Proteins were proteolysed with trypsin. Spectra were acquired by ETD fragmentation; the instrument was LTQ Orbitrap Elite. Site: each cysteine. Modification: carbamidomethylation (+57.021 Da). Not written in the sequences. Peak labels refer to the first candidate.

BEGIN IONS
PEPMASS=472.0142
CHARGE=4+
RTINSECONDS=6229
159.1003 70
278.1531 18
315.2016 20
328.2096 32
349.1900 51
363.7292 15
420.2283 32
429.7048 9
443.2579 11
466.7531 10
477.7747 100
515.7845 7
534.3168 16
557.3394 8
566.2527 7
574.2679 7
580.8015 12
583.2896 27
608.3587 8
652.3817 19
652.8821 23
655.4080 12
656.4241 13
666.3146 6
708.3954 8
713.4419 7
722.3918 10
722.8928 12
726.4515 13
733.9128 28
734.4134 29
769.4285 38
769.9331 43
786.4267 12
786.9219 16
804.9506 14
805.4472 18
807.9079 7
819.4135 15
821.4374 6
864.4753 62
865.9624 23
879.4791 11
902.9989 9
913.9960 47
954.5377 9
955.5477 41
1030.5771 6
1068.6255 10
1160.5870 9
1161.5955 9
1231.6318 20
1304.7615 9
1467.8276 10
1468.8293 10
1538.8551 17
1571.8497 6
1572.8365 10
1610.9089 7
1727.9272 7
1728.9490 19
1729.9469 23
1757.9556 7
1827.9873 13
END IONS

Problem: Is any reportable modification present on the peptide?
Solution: Affirmative: oxidation on M2.

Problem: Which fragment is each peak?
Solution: z1 at 159.1003, c2 at 278.1531, z2 at 315.2016, z5²⁺ at 328.2096, c3 at 349.1900, z6²⁺ at 363.7292, c4 at 420.2283, z3 at 443.2579, c8²⁺ at 466.7531, z8²⁺ at 477.7747, z9²⁺ at 534.3168, c10²⁺ at 580.8015, c5 at 583.2896, z11²⁺ at 652.3817, z11²⁺ M+1 at 652.8821, z5 at 655.4080, z5+H at 656.4241, c13²⁺ at 722.3918, c13²⁺ M+1 at 722.8928, z6 at 726.4515, z12²⁺ at 733.9128, z12²⁺ M+1 at 734.4134, z13²⁺ at 769.4285, z13²⁺ M+1 at 769.9331, c14²⁺ at 786.4267, c14²⁺ M+1 at 786.9219, z14²⁺ at 804.9506, z14²⁺ M+1 at 805.4472, c7 at 819.4135, c15²⁺ at 864.4753, z8 at 954.5377, z8+H at 955.5477, c10 at 1160.5870, c10 M+1 at 1161.5955, c11 at 1231.6318, z11+H at 1304.7615, z12+H at 1467.8276, z12+H M+1 at 1468.8293, z13+H at 1538.8551, c14 at 1571.8497, c15 at 1727.9272

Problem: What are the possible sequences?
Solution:
  LM(ox)AAYVHLMPALVQRR, probability 0.99

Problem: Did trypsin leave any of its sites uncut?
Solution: 1 missed, following R15.

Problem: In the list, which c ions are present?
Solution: c2, c3, c4, c5, c7, c8, c10, c11, c13, c14 and c15.

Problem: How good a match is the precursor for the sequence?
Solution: Calc. m/z 472.0129, error +2.7 ppm.

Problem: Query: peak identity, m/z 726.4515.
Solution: The peak at m/z 726.4515 is z6: the last 6 residues (ALVQRR), charge 1+.